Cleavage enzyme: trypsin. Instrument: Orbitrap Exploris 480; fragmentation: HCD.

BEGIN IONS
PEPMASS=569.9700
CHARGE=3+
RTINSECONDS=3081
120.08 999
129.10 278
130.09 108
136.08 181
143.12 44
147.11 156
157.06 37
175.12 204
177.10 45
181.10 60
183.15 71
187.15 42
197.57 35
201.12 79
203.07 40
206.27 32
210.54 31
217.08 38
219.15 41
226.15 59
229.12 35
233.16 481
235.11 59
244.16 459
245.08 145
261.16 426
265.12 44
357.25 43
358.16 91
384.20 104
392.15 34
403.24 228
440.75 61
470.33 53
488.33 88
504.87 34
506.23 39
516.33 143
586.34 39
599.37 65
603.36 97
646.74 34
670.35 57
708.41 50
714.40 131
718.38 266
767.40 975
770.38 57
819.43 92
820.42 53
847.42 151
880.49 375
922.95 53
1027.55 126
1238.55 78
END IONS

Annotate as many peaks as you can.
147.11: y1 +K, 244.16: y2 +P, 357.25: y3 +L, 470.33: y4 +L, 599.37: y5 +E, 714.40: y6 +D, 403.24: b3 +RVF, 516.33: b4 +I, 603.36: b5 +S, 718.38: b6 +D, 847.42: b7 +E, 1238.55: b10 +FDE, 129.10: y1-H2O, 130.09: y1-NH3, 226.15: y2-H2O, 767.40: y13-H2O 2+, 120.08: b2-NH3 2+, 488.33: a4, 819.43: a7, 201.12: IS internal, 203.07: SD internal, 217.08: DE-CO internal, 233.16: FI-CO internal, 245.08: DE internal, 261.16: FI internal, 358.16: DEL internal

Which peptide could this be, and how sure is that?
1. RVFISDEFDELLPK, probability 99%

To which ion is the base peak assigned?
Ion: b2-NH3 2+. m/z: 120.08. Corresponds to the first 2 residues (RV), charge 2+ after loss of ammonia.

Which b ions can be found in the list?
b3, b4, b5, b6, b7 and b10.

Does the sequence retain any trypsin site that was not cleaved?
missed=1; after R1.

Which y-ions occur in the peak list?
y1, y2, y3, y4, y5 and y6.